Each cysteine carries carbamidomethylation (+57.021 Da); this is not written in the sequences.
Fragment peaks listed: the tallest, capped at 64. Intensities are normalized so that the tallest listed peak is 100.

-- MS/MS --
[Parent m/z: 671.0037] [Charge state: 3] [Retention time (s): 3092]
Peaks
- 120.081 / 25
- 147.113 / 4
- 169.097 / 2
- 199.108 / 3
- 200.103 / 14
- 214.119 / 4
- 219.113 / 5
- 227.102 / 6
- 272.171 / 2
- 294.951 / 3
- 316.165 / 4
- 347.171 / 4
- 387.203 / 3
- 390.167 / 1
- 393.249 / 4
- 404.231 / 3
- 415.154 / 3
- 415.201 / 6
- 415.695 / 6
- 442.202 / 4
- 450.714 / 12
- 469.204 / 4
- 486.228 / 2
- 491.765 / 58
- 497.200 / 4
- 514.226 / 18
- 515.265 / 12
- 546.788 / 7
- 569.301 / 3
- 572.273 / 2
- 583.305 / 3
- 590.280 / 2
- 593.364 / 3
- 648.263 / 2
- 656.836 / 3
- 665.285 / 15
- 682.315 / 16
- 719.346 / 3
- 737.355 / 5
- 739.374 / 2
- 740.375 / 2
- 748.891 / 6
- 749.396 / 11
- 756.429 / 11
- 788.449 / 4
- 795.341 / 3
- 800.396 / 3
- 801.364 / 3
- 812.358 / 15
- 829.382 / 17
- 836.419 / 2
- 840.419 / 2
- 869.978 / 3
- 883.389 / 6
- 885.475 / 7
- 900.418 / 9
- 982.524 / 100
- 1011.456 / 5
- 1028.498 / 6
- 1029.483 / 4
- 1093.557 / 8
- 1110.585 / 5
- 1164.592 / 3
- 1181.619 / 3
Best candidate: VNDNAPAFAQPEYTVFVK selected as M+1
Conf.: fairly confident, 90%
Calculated mass: 2008.9894 Da | Matched intensity: 81% | Cleavages seen: 11 of 17
Assignments:
ion	m/z
y(1)	147.113
y(3)	393.249
y(5)	593.364
y(6)	756.429
y(7)	885.475
y(8)	982.524
y(8)^2	491.765
y(9)	1110.585
y(10)	1181.619
y(13)^2	748.891
b(2)	214.119
b(5)	514.226
b(7)	682.315
b(8)	829.382
b(9)	900.418
y(9)-NH3	1093.557
y(9)-H2O^2	546.788
y(10)-NH3	1164.592
y(13)-NH3^2	740.375
b(5)-NH3	497.200
b(7)-NH3	665.285
b(8)-NH3	812.358
b(9)-NH3	883.389
b(10)-NH3	1011.456
a(5)	486.228
int(AP)	169.097
int(PE-CO)	199.108
int(AQ)	200.103
int(AF)	219.113
int(PE)	227.102
int(PAF)	316.165
int(FAQ)	347.171
int(APAF)	387.203
int(PEY)	390.167
int(NDNA)	415.154
int(PEYTV)	590.280
int(PEYTVF)	737.355
F immonium	120.081
y(13)^2 M+1	749.396

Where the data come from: Organism of origin: Homo sapiens. Fragmented by HCD.